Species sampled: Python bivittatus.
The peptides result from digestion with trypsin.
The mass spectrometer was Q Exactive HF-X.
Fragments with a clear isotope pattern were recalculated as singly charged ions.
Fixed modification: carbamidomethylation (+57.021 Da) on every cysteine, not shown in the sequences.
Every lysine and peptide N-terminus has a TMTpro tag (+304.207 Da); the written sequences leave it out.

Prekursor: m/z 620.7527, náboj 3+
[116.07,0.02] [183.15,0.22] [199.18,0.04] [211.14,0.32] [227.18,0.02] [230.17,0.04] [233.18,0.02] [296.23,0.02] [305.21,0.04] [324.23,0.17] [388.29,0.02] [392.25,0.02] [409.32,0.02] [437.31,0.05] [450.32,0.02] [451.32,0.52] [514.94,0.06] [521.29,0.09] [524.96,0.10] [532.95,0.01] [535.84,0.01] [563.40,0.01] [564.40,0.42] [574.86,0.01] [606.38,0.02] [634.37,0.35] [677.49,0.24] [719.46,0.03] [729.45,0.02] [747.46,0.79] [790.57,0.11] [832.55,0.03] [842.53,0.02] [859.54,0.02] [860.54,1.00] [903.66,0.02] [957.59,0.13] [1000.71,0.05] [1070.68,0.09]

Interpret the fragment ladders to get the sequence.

The neutral mass of the precursor (m/z 620.7527, 3+) is 1859.236 Da.

Take water plus a proton (19.018) as the start and read the y series from the C-terminus:
y1 451.32: +432.30 = K(+304.21)
y2 564.40: +113.08 = L/I
y3 677.49: +113.09 = L/I
y4 790.57: +113.08 = L/I
y5 903.66: +113.09 = L/I
y6 1000.71: +97.05 = P
Remaining mass between the last y ion and MH+: 859.53 = a gap, left open

Reading from the N-terminal end, the b series starts at a proton (1.007):
b1 392.25: +391.24 = S with the terminal +304.21
b2 521.29: +129.04 = E
b3 634.37: +113.08 = L/I
b4 747.46: +113.09 = L/I
b5 860.54: +113.08 = L/I
b6 957.59: +97.05 = P
b7 1070.68: +113.09 = L/I

The match is SELLLPLLLLK (calculated mass 1859.236 Da). The steps do not tell L from I, so the letters chosen there are not shown by the ladders.

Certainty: high
Peak identities: 183.15 is LP-28 internal, 199.18 is LL-28 internal, 211.14 is LP internal, 227.18 is LL internal, 305.21 is whole tag, 324.23 is LLP internal, 392.25 is b_1, 437.31 is LLLP internal, 451.32 is y_1, 521.29 is b_2, 564.40 is y_2, 606.38 is a_3, 634.37 is b_3, 677.49 is y_3, 719.46 is a_4, 729.45 is b_4-18, 747.46 is b_4, 790.57 is y_4, 832.55 is a_5, 842.53 is b_5-18, 860.54 is b_5, 903.66 is y_5, 957.59 is b_6, 1000.71 is y_6, 1070.68 is b_7